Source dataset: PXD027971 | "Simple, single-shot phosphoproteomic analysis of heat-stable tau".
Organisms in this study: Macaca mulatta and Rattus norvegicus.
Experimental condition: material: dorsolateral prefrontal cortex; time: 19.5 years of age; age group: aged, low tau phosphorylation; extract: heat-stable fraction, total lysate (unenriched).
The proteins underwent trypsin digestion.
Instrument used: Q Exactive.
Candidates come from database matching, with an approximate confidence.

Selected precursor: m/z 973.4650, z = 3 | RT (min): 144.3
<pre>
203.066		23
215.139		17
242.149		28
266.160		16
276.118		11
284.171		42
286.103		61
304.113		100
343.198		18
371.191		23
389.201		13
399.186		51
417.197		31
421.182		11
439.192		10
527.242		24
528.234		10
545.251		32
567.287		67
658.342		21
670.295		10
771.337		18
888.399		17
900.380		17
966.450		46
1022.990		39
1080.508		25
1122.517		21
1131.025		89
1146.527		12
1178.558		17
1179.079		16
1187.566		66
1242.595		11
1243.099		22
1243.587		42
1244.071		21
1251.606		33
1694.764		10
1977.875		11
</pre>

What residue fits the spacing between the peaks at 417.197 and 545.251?
Spacing 128.054 -> glutamine (Q), residue mass 128.059.

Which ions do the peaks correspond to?
ion	m/z
b2	203.066
TL internal	215.139
LQ internal	242.149
y2-H2O	266.160
a3	276.118
y2	284.171
b3-H2O	286.103
b3	304.113
TLQ internal	343.198
a4	389.201
b4-H2O	399.186
b4	417.197
PGEH internal	421.182
b5-H2O	527.242
b5-NH3	528.234
b5	545.251
y5	567.287
b6	658.342
y6	670.295
y7	771.337
y16++	888.399
y8	900.380
y18++	966.450
y19++	1022.990
y20++	1080.508
y21-NH3++	1122.517
y21++	1131.025
y10	1146.527
y22-H2O++	1178.558
y22++	1187.566
y23-H2O++	1242.595
y23-NH3++	1243.099
y23++	1251.606

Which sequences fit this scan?
SDTLQITDLGVSGAREEFVETCPGEHK
Match probability: 99%

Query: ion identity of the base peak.
The identity of the m/z 304.113 peak is b3: the first 3 residues (SDT), charge 1+.